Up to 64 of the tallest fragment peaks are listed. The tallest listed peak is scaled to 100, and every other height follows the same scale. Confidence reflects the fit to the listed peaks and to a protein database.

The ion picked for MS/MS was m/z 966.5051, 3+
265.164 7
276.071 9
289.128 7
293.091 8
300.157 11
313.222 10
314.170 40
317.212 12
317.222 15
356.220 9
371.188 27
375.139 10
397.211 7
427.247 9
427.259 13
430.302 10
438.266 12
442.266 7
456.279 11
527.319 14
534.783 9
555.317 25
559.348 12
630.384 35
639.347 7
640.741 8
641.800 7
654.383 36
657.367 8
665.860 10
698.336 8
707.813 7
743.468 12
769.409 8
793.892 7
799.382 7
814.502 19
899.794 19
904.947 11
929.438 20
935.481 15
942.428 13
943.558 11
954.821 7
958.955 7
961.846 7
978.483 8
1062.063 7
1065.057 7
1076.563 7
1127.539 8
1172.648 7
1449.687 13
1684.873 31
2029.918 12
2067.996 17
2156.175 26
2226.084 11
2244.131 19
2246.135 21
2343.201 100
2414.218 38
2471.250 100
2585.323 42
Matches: {"ALELGAVDC[Carbamidomethyl]VGKPADATGTQEALAEIVAK": 0.99}
Mods: carbamidomethylation on C9
Elemental formula: C124H209N33O44S
Mass error: +2.9 ppm
Bond coverage: 18 of 28
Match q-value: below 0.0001
Species: Caulobacter vibrioides
Order taken from the database: A1-E3, G11-K12, P13-A16, T17-G18, T19-Q20, V27-K29
Peak identities:
* 300.157 = int(ELG)
* 314.170 = b3
* 317.222 = y3
* 356.220 = int(LEL)
* 427.259 = b4
* 430.302 = y4
* 527.319 = a6
* 555.317 = b6
* 559.348 = y5
* 630.384 = y6
* 654.383 = b7
* 665.860 = y13++
* 743.468 = y7
* 769.409 = b8
* 814.502 = y8
* 904.947 = b19-H2O++
* 929.438 = b9
* 935.481 = y19++
* 943.558 = y9
* 1065.057 = y21++
* 1172.648 = y11
* 1684.873 = y17
* 2226.084 = y22-H2O
* 2244.131 = y22
* 2343.201 = y23
* 2414.218 = y24
* 2471.250 = y25

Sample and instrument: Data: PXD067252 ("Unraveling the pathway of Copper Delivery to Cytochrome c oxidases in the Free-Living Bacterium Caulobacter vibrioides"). The biological source of the sample is Caulobacter vibrioides NA1000. The sample: strain: NA1000; material: whole cells. The enzyme used for digestion was trypsin. MS instrument: timsTOF Pro.